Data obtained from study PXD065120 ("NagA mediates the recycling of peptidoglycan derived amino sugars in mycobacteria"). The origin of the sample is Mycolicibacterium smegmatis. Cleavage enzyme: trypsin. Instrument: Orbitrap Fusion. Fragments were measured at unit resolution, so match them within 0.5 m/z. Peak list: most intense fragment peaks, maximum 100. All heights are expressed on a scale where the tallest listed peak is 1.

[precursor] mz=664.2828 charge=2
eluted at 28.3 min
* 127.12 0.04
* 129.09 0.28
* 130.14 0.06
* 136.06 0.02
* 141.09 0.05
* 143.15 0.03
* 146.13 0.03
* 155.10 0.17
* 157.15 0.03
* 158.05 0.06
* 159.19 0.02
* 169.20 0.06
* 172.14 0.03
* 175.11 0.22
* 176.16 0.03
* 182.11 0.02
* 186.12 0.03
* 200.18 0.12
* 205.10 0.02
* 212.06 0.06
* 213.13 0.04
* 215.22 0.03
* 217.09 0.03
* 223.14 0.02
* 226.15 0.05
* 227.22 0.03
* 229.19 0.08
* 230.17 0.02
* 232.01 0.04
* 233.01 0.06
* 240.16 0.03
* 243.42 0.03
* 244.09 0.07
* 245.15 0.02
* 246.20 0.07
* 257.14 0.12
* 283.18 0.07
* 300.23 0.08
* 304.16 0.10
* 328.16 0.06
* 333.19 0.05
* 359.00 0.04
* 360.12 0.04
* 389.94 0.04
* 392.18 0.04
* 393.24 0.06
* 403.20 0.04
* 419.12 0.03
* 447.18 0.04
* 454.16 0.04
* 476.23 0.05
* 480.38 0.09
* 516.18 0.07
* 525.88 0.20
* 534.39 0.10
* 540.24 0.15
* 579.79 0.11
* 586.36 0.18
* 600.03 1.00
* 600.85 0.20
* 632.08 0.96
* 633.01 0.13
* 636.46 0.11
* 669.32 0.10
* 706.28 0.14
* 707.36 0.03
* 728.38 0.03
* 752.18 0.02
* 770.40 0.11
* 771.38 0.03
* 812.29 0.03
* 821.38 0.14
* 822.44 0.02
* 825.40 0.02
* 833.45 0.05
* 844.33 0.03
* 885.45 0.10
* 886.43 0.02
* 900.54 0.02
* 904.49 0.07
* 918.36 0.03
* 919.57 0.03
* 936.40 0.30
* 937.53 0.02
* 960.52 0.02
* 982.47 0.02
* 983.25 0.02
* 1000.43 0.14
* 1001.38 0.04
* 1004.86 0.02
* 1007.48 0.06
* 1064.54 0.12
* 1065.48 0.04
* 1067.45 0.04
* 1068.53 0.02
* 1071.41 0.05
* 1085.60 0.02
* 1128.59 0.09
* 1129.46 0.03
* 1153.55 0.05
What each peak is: 600.03 -> y11 2+, 129.09 -> b2, 175.11 -> y1, 540.24 -> y4, 1000.43 -> y8, 257.14 -> b4, 200.18 -> b3, 770.40 -> y6, 669.32 -> y5, 885.45 -> y7, 1128.59 -> y10, 229.19 -> a4 or y2-NH3, 300.23 -> a5, 246.20 -> y2, 328.16 -> b5, 393.24 -> y3, 1071.41 -> y9, 1153.55 -> b12, 1001.38 -> y8 13C, 172.14 -> a3, 771.38 -> y6 13C, 1129.46 -> y10 13C, 157.15 -> y1-H2O, 182.11 -> b3-H2O, 982.47 -> y8-H2O, 886.43 -> y7 13C
Rank 1: GAAGADDTEFM[Oxidation]AR [99%]
Precursor mass error: +0.0 ppm | Explained intensity: 38% | Cleavages seen: 11 of 12 | Source protein: Glycolate oxidase FAD-linked subunit (MSMEI_4909, I7FRG0) | Residues: 283-295 | Organism: Mycolicibacterium smegmatis | Stretches of unproven order: G1-A2